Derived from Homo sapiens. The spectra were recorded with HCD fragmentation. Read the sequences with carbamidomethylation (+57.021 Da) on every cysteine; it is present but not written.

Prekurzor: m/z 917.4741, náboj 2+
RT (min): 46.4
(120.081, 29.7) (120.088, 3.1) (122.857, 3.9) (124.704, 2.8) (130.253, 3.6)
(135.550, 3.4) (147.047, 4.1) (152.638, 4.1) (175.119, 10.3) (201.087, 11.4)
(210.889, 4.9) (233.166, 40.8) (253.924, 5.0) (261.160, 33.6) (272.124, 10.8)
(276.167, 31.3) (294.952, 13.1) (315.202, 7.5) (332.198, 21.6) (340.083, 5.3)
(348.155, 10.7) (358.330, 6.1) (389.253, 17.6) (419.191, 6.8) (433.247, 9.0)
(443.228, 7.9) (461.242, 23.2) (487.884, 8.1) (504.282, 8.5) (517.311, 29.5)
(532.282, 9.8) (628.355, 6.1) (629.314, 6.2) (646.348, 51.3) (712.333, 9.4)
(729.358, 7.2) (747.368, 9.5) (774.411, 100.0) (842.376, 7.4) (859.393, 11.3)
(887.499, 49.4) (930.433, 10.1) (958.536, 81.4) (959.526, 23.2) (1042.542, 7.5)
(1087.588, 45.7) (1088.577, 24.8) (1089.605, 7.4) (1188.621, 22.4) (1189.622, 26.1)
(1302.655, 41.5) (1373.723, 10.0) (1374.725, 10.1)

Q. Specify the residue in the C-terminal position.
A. R, that is, arginine.

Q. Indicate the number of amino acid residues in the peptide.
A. The peptide has 16 residues.

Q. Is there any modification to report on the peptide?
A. No, none to report.

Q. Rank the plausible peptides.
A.
  LFAEANTEAIQEQITR (99%)

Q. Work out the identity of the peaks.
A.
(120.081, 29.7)[Imm-F] (120.088, 3.1)[?] (122.857, 3.9)[?] (124.704, 2.8)[?] (130.253, 3.6)[?]
(135.550, 3.4)[?] (147.047, 4.1)[?] (152.638, 4.1)[?] (175.119, 10.3)[y_1] (201.087, 11.4)[int(AE)]
(210.889, 4.9)[?] (233.166, 40.8)[a_2] (253.924, 5.0)[?] (261.160, 33.6)[b_2] (272.124, 10.8)[int(AEA)]
(276.167, 31.3)[y_2] (294.952, 13.1)[?] (315.202, 7.5)[?] (332.198, 21.6)[b_3] (340.083, 5.3)[?]
(348.155, 10.7)[int(FAE)] (358.330, 6.1)[?] (389.253, 17.6)[y_3] (419.191, 6.8)[int(FAEA)] (433.247, 9.0)[a_4]
(443.228, 7.9)[b_4-H2O] (461.242, 23.2)[b_4] (487.884, 8.1)[?] (504.282, 8.5)[a_5] (517.311, 29.5)[y_4]
(532.282, 9.8)[b_5] (628.355, 6.1)[?] (629.314, 6.2)[?] (646.348, 51.3)[y_5] (712.333, 9.4)[?]
(729.358, 7.2)[b_7-H2O] (747.368, 9.5)[b_7] (774.411, 100.0)[y_6] (842.376, 7.4)[?] (859.393, 11.3)[b_8-NH3]
(887.499, 49.4)[y_7] (930.433, 10.1)[b_9-NH3] (958.536, 81.4)[y_8] (959.526, 23.2)[?] (1042.542, 7.5)[?]
(1087.588, 45.7)[y_9] (1088.577, 24.8)[?] (1089.605, 7.4)[?] (1188.621, 22.4)[y_10] (1189.622, 26.1)[y_10 13C]
(1302.655, 41.5)[y_11] (1373.723, 10.0)[y_12] (1374.725, 10.1)[y_12 13C]